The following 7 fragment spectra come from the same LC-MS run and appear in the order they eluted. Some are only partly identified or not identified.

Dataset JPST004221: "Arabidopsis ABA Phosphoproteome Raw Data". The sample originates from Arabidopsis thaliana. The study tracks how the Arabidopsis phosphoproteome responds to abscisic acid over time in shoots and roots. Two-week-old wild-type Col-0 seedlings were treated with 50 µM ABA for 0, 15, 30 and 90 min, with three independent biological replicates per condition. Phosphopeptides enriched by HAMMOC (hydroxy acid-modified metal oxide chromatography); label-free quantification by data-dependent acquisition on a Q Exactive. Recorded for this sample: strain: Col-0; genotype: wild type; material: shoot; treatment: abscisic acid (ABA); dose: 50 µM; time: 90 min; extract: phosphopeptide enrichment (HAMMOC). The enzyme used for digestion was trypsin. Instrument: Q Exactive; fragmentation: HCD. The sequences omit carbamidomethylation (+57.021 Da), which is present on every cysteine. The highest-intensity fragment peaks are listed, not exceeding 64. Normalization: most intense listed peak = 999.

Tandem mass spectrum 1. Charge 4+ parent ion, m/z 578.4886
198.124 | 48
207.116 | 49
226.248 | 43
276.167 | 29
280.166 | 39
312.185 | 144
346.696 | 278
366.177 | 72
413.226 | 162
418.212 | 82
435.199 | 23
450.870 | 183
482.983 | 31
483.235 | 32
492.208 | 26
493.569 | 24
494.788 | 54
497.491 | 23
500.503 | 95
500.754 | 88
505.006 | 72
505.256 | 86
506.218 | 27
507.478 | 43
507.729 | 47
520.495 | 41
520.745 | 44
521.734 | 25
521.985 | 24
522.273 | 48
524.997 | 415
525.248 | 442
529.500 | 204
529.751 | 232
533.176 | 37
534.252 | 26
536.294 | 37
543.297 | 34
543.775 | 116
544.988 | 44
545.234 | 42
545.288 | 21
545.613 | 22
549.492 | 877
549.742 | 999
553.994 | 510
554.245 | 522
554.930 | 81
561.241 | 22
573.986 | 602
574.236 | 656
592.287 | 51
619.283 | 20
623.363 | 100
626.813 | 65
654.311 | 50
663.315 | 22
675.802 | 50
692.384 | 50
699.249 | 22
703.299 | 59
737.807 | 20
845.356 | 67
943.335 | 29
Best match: EGS[Phospho]KS[Phospho]PSKPS[Phospho]PAKS[Phospho]PIHTR
Confidence in the match: 0.50
Other candidates: EGSKS[Phospho]PS[Phospho]KPS[Phospho]PAKS[Phospho]PIHTR, probability 0.30; EGS[Phospho]KSPS[Phospho]KPS[Phospho]PAKS[Phospho]PIHTR, probability 0.10
The fragments leave the site open.
Identified fragments for the leading candidate: 574.24 is precursor-NH3^4; 573.99 is precursor-H2O^4; 554.25 is precursor-H3PO4^4 M+1; 553.99 is precursor-H3PO4^4; 346.70 is y6-H3PO4^2; 450.87 is y11^3; 413.23 is y3; 312.19 is y5^2; 543.78 is y9^2; 623.36 is y5; 554.93 is y14^3; 626.81 is y11-H3PO4^2; 494.79 is y9-H3PO4^2; 692.38 is y6-H3PO4; 675.80 is y11^2; 207.12 is y3^2; 943.34 is b8-H2O; 276.17 is y2; 493.57 is y12^3; 561.24 is internal PS[Phospho]PAK

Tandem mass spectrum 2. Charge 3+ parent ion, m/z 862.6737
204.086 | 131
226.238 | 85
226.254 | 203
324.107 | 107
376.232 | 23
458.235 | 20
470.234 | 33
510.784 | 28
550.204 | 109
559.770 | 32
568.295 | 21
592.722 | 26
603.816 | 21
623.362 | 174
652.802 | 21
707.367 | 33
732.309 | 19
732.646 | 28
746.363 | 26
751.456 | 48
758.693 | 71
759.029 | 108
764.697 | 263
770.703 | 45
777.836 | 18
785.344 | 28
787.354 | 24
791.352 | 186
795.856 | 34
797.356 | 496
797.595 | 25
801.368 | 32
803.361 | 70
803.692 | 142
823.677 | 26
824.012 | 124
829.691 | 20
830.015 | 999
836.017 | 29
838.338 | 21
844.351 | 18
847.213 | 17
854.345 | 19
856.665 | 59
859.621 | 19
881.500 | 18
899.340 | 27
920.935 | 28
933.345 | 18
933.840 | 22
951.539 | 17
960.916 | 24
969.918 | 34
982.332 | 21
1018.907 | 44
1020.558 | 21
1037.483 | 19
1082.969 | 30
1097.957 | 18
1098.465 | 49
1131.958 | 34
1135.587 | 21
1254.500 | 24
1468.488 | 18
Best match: RS[Phospho]PEPHDS[Phospho]SEADS[Phospho]AEKPTHIR
Confidence in the match: 0.50
Other candidates: RS[Phospho]PEPHDSS[Phospho]EADS[Phospho]AEKPTHIR, probability 0.35
The fragments leave the site open.
Identified fragments for the leading candidate: 830.02 is precursor-H3PO4^3; 623.36 is y5; 550.20 is b4; 324.11 is b2; 856.67 is precursor-H2O^3; 751.46 is y6; 1018.91 is y17^2; 969.92 is y17-H3PO4^2; 1131.96 is y19^2; 801.37 is b7-H3PO4; 559.77 is y9^2; 1082.97 is y19-H3PO4^2; 510.78 is y9-H3PO4^2; 899.34 is b7; 592.72 is b10-H3PO4^2; 376.23 is y6^2; 933.84 is b16-H3PO4^2 M+1; 568.30 is y10-H3PO4^2; 603.82 is y11-H3PO4^2; 652.80 is y11^2; 982.33 is b16^2; 1020.56 is y9-H3PO4; 1135.59 is y10-H3PO4; 1468.49 is b12; 933.35 is b16-H3PO4^2; 844.35 is y14^2; 951.54 is y8

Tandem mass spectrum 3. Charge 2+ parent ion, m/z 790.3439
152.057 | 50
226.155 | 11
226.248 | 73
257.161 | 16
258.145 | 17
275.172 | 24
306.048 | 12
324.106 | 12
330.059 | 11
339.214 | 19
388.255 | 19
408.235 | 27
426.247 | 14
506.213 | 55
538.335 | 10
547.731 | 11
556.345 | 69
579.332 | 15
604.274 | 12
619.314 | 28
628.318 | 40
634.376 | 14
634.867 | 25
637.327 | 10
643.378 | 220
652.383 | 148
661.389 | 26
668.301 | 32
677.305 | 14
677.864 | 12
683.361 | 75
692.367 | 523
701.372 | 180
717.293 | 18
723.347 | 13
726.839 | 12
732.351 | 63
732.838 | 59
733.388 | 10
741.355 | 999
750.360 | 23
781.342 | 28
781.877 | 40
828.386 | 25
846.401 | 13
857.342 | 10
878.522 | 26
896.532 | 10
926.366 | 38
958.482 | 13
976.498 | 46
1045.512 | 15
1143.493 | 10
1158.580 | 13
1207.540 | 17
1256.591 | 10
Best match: RS[Phospho]LS[Phospho]PRS[Phospho]PALQK
Confidence in the match: 0.99
Other candidates: none close
Monoisotopic mass: 1578.6722 Da | Intensity explained: 46% | Protein: Serine/arginine-rich splicing factor SC35 (SC35, Q9FMG4)
Identified fragments: 741.36 is precursor-H3PO4^2; 556.35 is y5; 506.21 is b4-H3PO4; 976.50 is y8; 926.37 is b7-H3PO4; 668.30 is b11-H3PO4^2; 781.34 is precursor-H2O^2; 878.52 is y8-H3PO4; 275.17 is y2; 339.21 is b3-H3PO4; 388.26 is y3; 717.29 is b11^2; 258.15 is y2-NH3; 1207.54 is b10-H3PO4; 257.16 is y2-H2O; 1045.51 is y9-H3PO4; 723.35 is y6; 958.48 is y8-H2O; 324.11 is b2; 604.27 is b10-H3PO4^2; 547.73 is b9-H3PO4^2; 1143.49 is y9; 1256.59 is y10; 857.34 is b6

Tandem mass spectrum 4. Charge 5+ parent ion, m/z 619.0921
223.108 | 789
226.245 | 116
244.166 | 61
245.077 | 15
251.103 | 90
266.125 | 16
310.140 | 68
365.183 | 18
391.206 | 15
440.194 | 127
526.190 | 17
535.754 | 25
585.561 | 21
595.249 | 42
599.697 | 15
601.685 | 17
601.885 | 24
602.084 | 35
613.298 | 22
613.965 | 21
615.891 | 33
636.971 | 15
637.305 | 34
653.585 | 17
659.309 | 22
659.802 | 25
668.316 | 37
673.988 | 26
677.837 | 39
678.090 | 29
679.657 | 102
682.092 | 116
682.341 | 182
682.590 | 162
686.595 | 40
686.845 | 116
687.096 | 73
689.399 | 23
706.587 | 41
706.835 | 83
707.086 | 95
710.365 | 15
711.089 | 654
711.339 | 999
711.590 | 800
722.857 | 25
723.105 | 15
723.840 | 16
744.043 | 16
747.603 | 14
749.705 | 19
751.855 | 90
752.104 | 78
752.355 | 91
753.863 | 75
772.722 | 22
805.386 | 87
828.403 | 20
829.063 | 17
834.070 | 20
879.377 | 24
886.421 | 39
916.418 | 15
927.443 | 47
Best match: SYN[Deamidated]GTDHSTPTRPIIDQHHQPLPS[Phospho]SPK
Confidence in the match: 0.35
Other candidates: SYNGTDHSTPTRPIIDQHHQPLPSS[Phospho]PK with an M+1 precursor, probability 0.10
Identified fragments for the leading candidate: 223.11 is a2; 440.19 is b12^3; 251.10 is b2; 805.39 is y7; 244.17 is y2; 595.25 is y5; 668.32 is y11^2; 602.08 is y26^5 M+2; 535.75 is y9^2; 659.80 is y11-NH3^2; 601.89 is y26^5 M+1; 659.31 is y11-H2O^2; 772.72 is y20^3; 601.69 is y26^5; 916.42 is y8-NH3

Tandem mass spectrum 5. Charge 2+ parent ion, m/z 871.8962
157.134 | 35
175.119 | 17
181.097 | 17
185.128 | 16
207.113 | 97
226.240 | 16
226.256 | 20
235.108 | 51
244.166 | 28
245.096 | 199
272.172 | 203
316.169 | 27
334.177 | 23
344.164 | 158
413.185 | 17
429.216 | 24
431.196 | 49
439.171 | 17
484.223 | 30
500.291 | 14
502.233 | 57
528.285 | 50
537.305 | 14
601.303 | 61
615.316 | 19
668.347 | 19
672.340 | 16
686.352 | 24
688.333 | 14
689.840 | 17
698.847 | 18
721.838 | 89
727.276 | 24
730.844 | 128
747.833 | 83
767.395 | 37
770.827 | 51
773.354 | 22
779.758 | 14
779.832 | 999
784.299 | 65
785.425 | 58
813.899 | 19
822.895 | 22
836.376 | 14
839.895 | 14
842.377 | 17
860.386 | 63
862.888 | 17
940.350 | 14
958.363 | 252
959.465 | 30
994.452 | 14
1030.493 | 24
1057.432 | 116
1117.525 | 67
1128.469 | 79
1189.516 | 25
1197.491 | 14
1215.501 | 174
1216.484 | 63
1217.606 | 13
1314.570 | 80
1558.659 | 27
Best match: ALPM[Oxidation]VSAVSSGGGSSS[Phospho]PR
Confidence in the match: 0.95
Other candidates: none close
Monoisotopic mass: 1741.7706 Da | Intensity explained: 82% | Termini: one end was not made by the enzyme
Identified fragments: 779.83 is y16^2; 958.36 is y10; 272.17 is y2; 245.10 is internal PM[Oxidation]; 1215.50 is y13; 344.16 is internal PM[Oxidation]V; 730.84 is y16-H3PO4^2; 1057.43 is y11; 747.83 is y16-CH4SO^2; 1314.57 is y14; 1128.47 is y12; 1117.53 is y13-H3PO4; 784.30 is y8; 860.39 is y10-H3PO4; 601.30 is internal PM[Oxidation]VSAV; 785.43 is b8; 502.23 is internal PM[Oxidation]VSA; 770.83 is y16-H2O^2; 528.29 is b5; 431.20 is internal PM[Oxidation]VS; 157.13 is a2; 1558.66 is y16; 727.28 is y7; 1030.49 is y12-H3PO4; 429.22 is b4; 686.35 is b7; 773.35 is y9-H3PO4; 615.32 is b6; 668.35 is b7-H2O; 862.89 is precursor-H2O^2; 439.17 is y3; 175.12 is y1; 185.13 is b2; 940.35 is y10-H2O; 1197.49 is y13-H2O; 500.29 is a5; 839.90 is precursor-CH4SO^2; 836.38 is y17^2

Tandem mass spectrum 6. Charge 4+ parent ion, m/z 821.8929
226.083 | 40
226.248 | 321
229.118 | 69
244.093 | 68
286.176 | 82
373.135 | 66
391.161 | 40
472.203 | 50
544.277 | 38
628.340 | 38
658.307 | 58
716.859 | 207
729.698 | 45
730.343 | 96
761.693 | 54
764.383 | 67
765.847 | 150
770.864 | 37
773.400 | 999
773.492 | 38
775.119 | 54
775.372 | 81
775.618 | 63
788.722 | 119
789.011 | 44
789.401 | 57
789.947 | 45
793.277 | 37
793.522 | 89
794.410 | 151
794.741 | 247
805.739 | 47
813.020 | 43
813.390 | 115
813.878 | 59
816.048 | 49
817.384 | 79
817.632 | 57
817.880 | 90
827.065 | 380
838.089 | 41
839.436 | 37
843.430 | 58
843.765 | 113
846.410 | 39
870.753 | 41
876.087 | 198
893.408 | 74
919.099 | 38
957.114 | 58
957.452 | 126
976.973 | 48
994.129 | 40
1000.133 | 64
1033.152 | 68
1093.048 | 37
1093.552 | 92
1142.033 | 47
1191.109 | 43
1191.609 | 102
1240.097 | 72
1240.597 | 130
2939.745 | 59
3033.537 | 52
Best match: SVVENEFPVSNEM[Oxidation]ESS[Phospho]SHFVRPSKPLVR with an M+1 precursor
Confidence in the match: 0.25
Other candidates: SVVENEFPVSNEM[Oxidation]ES[Phospho]SSHFVRPSKPLVR with an M+1 precursor, probability 0.25; SVVENEFPVSNEM[Oxidation]ESSS[Phospho]HFVRPSKPLVR with an M+1 precursor, probability 0.20; SVVENEFPVSNEM[Oxidation]ESSSHFVRPS[Phospho]KPLVR with an M+1 precursor, probability 0.20
The fragments leave the site open.
Identified fragments for the leading candidate: 827.07 is y21^3; 876.09 is y22^3; 1240.60 is y21^2 M+1; 957.45 is y24^3 M+1; 1191.61 is y21-H3PO4^2 M+1; 1093.55 is y19-H3PO4^2 M+1; 817.88 is precursor-NH3^4 M+2; 286.18 is b3; 775.37 is y26^4 M+1; 817.38 is precursor-NH3^4; 1240.10 is y21^2; 1033.15 is y26^3; 373.14 is internal ENE; 1000.13 is y25^3; 775.62 is y26^4 M+2; 957.11 is y24^3; 658.31 is b6; 817.63 is precursor-NH3^4 M+1; 761.69 is y19^3; 775.12 is y26^4; 472.20 is internal VENE; 976.97 is y16^2; 1142.03 is y19^2; 789.95 is y14-H3PO4^2; 1191.11 is y21-H3PO4^2; 391.16 is internal NEF; 919.10 is y23^3; 1093.05 is y19-H3PO4^2

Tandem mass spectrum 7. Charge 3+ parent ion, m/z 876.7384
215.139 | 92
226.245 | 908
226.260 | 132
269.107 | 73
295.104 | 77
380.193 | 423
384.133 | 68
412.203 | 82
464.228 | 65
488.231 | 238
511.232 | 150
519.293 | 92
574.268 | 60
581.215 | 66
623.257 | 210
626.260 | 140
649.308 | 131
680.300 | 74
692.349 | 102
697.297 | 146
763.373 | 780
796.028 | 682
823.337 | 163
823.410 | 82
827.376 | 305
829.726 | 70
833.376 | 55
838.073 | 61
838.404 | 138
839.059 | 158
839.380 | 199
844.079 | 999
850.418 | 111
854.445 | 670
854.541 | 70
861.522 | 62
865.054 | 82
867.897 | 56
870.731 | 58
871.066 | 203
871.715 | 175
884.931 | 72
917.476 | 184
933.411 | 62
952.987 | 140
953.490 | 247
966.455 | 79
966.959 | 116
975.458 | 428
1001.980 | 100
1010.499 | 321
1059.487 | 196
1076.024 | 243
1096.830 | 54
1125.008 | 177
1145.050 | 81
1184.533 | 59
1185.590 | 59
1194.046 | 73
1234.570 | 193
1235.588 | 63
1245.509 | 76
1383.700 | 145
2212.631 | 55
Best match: IEHMDAGS[Phospho]PARPTPIPN[Deamidated]GIEAMSR
Confidence in the match: 0.90
Other candidates: none close
Monoisotopic mass: 2627.1873 Da | Intensity explained: 69%
Identified fragments: 844.08 is precursor-H3PO4^3; 763.37 is y7; 796.03 is y22^3; 854.45 is y16^2; 975.46 is y9; 380.19 is b3; 1010.50 is y20-H3PO4^2; 827.38 is b15^2; 953.49 is y19-H3PO4^2 M+1; 1076.02 is y21-H3PO4^2; 488.23 is y9^2; 623.26 is b11^2; 871.07 is precursor-NH3^3; 1059.49 is y20^2; 1125.01 is y21^2; 823.34 is b8-H3PO4; 511.23 is b4; 697.30 is b6; 1383.70 is y13; 952.99 is y19-H3PO4^2; 626.26 is b5; 966.96 is y18^2 M+1; 692.35 is y13^2; 1001.98 is y19^2; 215.14 is a2; 966.46 is y18^2; 1245.51 is b11; 269.11 is internal HM; 384.13 is internal HMD; 464.23 is y4; 933.41 is b17^2; 574.27 is b11-H3PO4^2; 1184.53 is y22-H2O^2; 1185.59 is y11; 870.73 is precursor-H2O^3